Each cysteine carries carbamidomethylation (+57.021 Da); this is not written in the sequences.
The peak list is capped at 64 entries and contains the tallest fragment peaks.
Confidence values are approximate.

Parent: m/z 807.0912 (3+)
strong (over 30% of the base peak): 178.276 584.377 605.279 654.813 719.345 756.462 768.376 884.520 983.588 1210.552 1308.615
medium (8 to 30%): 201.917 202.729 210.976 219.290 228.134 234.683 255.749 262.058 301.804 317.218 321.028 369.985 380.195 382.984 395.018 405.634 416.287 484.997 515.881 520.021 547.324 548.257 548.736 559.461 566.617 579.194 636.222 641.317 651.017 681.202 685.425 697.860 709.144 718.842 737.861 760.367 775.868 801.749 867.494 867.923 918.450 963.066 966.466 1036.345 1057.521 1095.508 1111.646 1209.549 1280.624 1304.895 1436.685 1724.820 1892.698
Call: LHERVDSEENVQVQATPAVK[Acetyl]K, 90%
Mods: acetylation on K20 | Formula: C103H171N31O36 | Precursor error: +0.6 ppm | Species: Saccharomyces cerevisiae | Observed mass: 2418.252 Da | Stretches of unproven order: L1-E3, R4-E8, P17-A18, K20-K21
Fragment matches: 228.134 (int VQ); 317.218 (y2); 380.195 (b3); 416.287 (y3); 547.324 (y10-H2O²⁺); 548.257 (b9²⁺); 584.377 (y5); 605.279 (b10²⁺); 654.813 (b11²⁺); 685.425 (y6); 718.842 (b12²⁺); 719.345 (b12²⁺ M+1); 756.462 (y7); 768.376 (b13²⁺); 867.494 (y8-NH3); 867.923 (b15²⁺); 884.520 (y8); 918.450 (b16²⁺); 966.466 (b8); 983.588 (y9); 1095.508 (b9); 1111.646 (y10); 1209.549 (b10); 1210.552 (b10 M+1); 1280.624 (a11); 1308.615 (b11); 1436.685 (b12)

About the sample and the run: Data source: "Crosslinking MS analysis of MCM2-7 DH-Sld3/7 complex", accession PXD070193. Sample source (organism): Saccharomyces cerevisiae. Recorded for this sample: run type: fraction series; material: purified MCM2-7 double hexamer-Sld3/Sld7 protein complex; treatment: BS3 crosslinking; dose: 5 mM BS3; extract: tryptic peptides, size exclusion enriched crosslinked peptides; fraction: SEC fraction 8. Digestion was done with trypsin. Data were collected on Orbitrap Fusion Lumos.